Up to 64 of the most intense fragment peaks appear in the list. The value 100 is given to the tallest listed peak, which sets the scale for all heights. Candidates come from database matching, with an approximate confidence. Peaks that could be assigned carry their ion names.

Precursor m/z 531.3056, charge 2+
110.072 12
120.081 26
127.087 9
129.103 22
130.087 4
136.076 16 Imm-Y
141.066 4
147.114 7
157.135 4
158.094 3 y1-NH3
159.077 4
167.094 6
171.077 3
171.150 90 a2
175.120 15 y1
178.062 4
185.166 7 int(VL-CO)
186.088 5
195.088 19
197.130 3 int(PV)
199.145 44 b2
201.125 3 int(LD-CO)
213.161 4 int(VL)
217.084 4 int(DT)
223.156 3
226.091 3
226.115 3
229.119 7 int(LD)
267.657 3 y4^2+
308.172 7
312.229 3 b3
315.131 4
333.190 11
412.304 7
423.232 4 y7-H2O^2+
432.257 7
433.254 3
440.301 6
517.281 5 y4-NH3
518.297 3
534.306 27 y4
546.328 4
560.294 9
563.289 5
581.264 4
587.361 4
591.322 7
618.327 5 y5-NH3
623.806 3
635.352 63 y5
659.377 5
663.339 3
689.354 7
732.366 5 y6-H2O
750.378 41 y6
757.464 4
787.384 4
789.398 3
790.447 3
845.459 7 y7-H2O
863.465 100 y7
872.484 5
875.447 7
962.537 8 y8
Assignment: VVLDTPVYR
Confidence in the match: 99%
PTMs: none
Formula: C49H80N12O14
Precursor mass error: +4.7 ppm
Explained intensity: 64%
Bond coverage: 6 of 8
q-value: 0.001
Observed mass: 1060.597 Da
Stretches of unproven order: P6-Y8

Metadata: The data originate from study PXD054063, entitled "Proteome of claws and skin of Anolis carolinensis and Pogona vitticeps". Species listed for the study: Anolis carolinensis and Pogona vitticeps. Tissue lysed in urea/thiourea/CHAPSO/DTT at 70 °C, homogenized, reduced, alkylated, SP3 bead cleanup, trypsin/LysC digestion, SPE; nano-LC Ultimate 3000 with Orbitrap Exploris 480 and FAIMS. Sample conditions: material: back skin. Proteins were cut into peptides with trypsin. Mass spectrometer: Orbitrap Exploris 480. Fragmentation method: HCD.